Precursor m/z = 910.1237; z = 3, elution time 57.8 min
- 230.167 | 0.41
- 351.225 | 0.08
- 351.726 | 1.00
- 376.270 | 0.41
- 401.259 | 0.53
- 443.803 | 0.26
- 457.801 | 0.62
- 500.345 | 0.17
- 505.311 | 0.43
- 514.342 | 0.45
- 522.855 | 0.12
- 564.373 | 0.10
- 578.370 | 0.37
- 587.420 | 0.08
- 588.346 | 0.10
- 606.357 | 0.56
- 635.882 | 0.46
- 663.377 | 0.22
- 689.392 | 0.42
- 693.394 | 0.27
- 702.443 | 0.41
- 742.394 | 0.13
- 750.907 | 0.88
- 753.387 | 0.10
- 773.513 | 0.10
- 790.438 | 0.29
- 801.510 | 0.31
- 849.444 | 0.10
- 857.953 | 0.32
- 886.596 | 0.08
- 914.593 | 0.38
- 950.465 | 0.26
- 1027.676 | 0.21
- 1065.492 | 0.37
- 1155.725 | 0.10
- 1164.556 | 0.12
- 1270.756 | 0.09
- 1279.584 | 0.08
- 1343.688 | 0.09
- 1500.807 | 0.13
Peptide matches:
1. [+229.1629]-K[+229.1629]DVILQDDDVDC[+57.0215]TM[+15.9949]TEK[+229.1629] (0.99)
Modifications: a TMT 6/10/11-plex tag on the N-terminus, a TMT 6/10/11-plex tag on K1, carbamidomethylation on C12, oxidation on M14 and a TMT 6/10/11-plex tag on K17
Calculated monoisotopic mass: 2727.3915 Da
Precursor error: -15.5 ppm
Cleavages seen: 14 of 16
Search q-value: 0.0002
Species: Mus musculus
Stretches of unproven order: V10-D11, C12-T13
Fragment assignments: 230.17 intact tag | 351.73 b2++ | 376.27 y1 | 401.26 b3++ | 457.80 b4++ | 505.31 y2 | 514.34 b5++ | 578.37 b6++ | 587.42 b1 | 588.35 y3-H2O | 606.36 y3 | 635.88 b7++ | 689.39 y4-CH4SO | 693.39 b8++ | 702.44 b2 | 742.39 b9-NH3++ | 750.91 b9++ | 753.39 y4 | 773.51 a3 | 790.44 y5-CH4SO | 801.51 b3 | 849.44 b11-NH3++ | 857.95 b11++ | 886.60 a4 | 914.59 b4 | 950.47 y6-CH4SO | 1027.68 b5 | 1065.49 y7-CH4SO | 1155.73 b6 | 1164.56 y8-CH4SO | 1270.76 b7 | 1279.58 y9-CH4SO | 1500.81 b9

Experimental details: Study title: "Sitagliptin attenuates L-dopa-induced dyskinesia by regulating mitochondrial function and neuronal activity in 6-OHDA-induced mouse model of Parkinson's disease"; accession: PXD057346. Sample from Mus musculus. Sample details: run type: fraction series; material: striatum; mixed conditions: vehicle + L-dopa and sitagliptin + L-dopa; fraction: fraction 09. For digestion, trypsin was used. The instrument was Orbitrap Exploris 240, and the fragmentation method was HCD.